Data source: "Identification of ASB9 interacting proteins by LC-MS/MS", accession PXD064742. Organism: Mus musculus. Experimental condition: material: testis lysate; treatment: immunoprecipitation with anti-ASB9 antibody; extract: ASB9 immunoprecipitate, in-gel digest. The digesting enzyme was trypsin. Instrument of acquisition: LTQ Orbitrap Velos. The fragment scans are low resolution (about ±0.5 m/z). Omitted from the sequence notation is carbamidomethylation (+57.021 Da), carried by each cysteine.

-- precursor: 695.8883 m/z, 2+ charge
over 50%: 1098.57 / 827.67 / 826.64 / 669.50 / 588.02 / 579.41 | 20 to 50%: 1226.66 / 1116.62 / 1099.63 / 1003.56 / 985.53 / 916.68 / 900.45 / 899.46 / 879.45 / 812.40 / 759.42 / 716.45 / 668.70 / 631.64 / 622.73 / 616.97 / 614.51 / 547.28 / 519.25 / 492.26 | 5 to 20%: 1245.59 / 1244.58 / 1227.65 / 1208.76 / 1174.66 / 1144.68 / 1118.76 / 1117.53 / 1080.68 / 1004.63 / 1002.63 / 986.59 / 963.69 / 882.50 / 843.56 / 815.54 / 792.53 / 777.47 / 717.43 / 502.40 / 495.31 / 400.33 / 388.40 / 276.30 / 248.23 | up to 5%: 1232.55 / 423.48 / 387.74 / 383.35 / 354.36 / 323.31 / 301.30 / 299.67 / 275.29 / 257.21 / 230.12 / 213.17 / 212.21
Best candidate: ESPNHPDLLLKK
Estimated probability: 99%
Mods: none; Precursor error: +0.3 ppm; Backbone bonds with an ion: 8 of 11; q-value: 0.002; Organism: Mus musculus
Assigned peaks: 257.21 is y2-H2O, 275.29 is y2, 388.40 is y3, 400.33 is a4, 502.40 is b9++, 547.28 is b5-H2O, 588.02 is y10++, 614.51 is y5, 631.64 is y11++, 759.42 is b7-H2O, 777.47 is b7, 826.64 is y7, 827.67 is y7 iso1, 963.69 is y8, 985.53 is b9-H2O, 1003.56 is b9, 1004.63 is b9 iso1, 1098.57 is b10-H2O, 1116.62 is b10, 1117.53 is b10 iso1, 1174.66 is y10, 1226.66 is b11-H2O, 1244.58 is b11